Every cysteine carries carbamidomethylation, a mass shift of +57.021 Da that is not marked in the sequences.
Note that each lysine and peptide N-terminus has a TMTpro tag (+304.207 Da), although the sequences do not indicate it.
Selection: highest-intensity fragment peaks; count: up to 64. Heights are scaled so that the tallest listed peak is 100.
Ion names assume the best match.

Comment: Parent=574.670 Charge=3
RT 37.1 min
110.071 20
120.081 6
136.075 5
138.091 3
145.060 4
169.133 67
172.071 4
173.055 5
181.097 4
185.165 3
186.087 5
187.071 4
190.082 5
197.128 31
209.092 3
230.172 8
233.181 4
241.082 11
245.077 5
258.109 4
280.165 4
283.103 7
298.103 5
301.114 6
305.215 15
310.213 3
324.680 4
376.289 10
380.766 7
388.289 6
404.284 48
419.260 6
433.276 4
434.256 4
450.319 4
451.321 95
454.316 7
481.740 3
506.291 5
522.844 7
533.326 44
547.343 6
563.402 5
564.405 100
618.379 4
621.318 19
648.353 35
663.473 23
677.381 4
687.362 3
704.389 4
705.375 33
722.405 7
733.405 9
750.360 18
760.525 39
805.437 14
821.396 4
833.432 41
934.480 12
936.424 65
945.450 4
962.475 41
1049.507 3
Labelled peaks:
y1: 451.321
y2: 564.405
y3: 663.473
y4: 760.525
y4^2+: 380.766
b1: 404.284
b2: 533.326
b3: 648.353
b4: 705.375
b5: 833.432
b6: 962.475
b4-H2O: 687.362
b6-NH3: 945.450
a1: 376.289
a4: 677.381
a5: 805.437
a6: 934.480
internal N[Deamidated]G-CO: 145.060
internal PV-CO: 169.133
internal N[Deamidated]G: 173.055
internal GQ: 186.087
internal PV: 197.128
internal EN[Deamidated]: 245.077
internal QE: 258.109
internal N[Deamidated]GQ: 301.114
internal PVI: 310.213
tag ion: 305.215
Shortlist:
  VEN[Deamidated]GQEPVIK | 99%
Modifications: deamidation on N3
Chemical formula: C64[13C]14H130N14[15N]4O24
Calculated mass: 1720.9856 Da
Protein: Double-stranded RNA-specific adenosine deaminase (ADAR, P55265)
Protein's organism: Homo sapiens
Residues whose order the peaks leave open: none

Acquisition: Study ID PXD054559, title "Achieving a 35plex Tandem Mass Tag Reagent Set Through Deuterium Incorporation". Sampled organism(s): Homo sapiens. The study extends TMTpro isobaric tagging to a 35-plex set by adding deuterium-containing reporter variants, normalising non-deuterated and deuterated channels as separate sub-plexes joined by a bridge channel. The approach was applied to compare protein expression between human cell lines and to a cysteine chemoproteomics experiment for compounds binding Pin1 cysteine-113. Conditions of this sample: material: cells. Digestion was done with trypsin. Precursor fragmentation: HCD.